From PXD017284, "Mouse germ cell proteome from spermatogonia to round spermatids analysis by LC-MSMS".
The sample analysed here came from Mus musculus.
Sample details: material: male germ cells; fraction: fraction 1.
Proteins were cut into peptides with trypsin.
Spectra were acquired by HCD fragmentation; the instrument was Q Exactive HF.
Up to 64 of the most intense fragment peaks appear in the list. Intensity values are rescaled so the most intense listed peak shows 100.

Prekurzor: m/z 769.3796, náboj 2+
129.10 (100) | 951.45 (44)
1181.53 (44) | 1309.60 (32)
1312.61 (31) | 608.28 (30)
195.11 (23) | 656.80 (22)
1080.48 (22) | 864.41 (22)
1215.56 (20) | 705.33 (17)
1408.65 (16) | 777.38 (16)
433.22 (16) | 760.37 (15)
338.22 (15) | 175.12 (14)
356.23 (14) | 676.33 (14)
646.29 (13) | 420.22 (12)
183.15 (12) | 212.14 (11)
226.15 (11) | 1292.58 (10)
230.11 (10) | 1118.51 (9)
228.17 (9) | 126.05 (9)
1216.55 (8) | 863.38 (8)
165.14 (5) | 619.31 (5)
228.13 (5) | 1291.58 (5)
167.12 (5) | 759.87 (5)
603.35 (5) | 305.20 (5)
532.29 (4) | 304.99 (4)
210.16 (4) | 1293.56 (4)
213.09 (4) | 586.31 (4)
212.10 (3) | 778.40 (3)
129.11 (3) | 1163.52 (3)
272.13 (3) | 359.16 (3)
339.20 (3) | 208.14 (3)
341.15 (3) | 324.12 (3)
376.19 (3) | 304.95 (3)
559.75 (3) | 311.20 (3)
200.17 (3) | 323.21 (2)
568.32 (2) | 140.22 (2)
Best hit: KPPPPASPGSSDSSAR - good, 90%
Mods: none | Calculated monoisotopic mass: 1536.7532 Da | Error: -5.6 ppm | Matched intensity: 27% | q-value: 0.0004 | Protein match: Microtubule-associated protein 1S (Map1s, Q8C052) | Protein positions: 678-693 | Taxon: Mus musculus | Order not fixed by the main ion series: P5-S7, P8-D12, S13-A15
Peak identities: 129.11 (immonium R), 175.12 (y1), 208.14 (b2-18), 226.15 (b2), 305.20 (b3-18), 323.21 (b3), 420.22 (y4), 559.75 (y12^2), 608.28 (y13^2), 656.80 (y14^2), 705.33 (y15^2), 760.37 (parent-18^2), 863.38 (y9), 1118.51 (y12), 1215.56 (y13), 1312.61 (y14)
Likely also present: KVQTESSTGSVGSNR [z=2] - 228.17 (b2), 356.23 (b3), 433.22 (y4), 532.29 (y5), 586.31 (b5), 619.31 (y6), 676.33 (y7), 777.38 (y8), 864.41 (y9), 951.45 (y10), 1080.48 (y11), 1181.53 (y12), 1309.60 (y13), 1408.65 (y14)